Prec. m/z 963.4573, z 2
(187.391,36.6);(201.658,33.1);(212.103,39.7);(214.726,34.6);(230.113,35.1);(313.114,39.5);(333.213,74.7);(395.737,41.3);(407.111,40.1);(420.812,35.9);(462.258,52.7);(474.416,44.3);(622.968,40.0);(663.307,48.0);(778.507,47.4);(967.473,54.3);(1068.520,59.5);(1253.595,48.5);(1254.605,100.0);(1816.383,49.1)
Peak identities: 333.213 [y3 +SVK] | 462.258 [y4 +E] | 967.473 [y8] | 1068.520 [y9 +T] | 1253.595 [y11 +NA] | 230.113 [b3 +GTA] | 212.103 [b3-H2O]
Call: GTANDTLNATYNDIESVK, very likely
Modifications: none; Share of listed intensity explained: 38%; Bond coverage: 6 of 17; Protein: Glutamate-1-semialdehyde 2,1-aminomutase (hemL, Q8KAQ7); Location: 175-192; Stretches of unproven order: G1-A3, N4-L7, N8-A9, Y11-I14, S16-K18

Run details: Organism(s): Chlorobaculum tepidum TLS. Sample details: material: whole cell lysate; time: 40 hours post incubation. Proteins were cut into peptides with trypsin. For these spectra the fragmentation method was HCD.